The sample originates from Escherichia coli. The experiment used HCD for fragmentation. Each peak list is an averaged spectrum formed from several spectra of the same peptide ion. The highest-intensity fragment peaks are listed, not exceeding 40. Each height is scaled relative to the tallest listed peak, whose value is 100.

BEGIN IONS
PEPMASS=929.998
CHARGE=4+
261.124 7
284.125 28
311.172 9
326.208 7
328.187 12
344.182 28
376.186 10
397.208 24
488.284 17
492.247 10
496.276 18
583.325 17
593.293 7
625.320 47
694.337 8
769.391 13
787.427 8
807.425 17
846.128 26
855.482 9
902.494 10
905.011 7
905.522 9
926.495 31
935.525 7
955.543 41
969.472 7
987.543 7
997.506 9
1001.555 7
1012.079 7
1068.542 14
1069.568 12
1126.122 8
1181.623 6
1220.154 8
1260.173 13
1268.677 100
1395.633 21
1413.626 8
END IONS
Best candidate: LVDMPNVVEAIPGMNNITVILRNPESLALDAIER
Est. probability: 0.90
Chemical formula: C162H274N44O51S2; Explained intensity: 49%; Protein's organism: Escherichia coli; Residues whose order the peaks leave open: L1-D3, M4-V7, V8-E9, G13-M14, I20-E25, S26-L27, A28-D30, A31-R34
Labelled peaks: 311.172 [internal PNV] | 328.187 [b3] | 488.284 [y4] | 769.391 [b7] | 787.427 [y7] | 846.128 [y23³⁺] | 855.482 [y15²⁺] | 905.011 [y16²⁺] | 905.522 [y16²⁺ isotope] | 955.543 [y17²⁺] | 987.543 [y9] | 997.506 [b9] | 1012.079 [y18²⁺] | 1068.542 [b10] | 1126.122 [y20²⁺] | 1181.623 [b11] | 1220.154 [y22²⁺] | 1260.173 [y23-NH3²⁺] | 1268.677 [y23²⁺]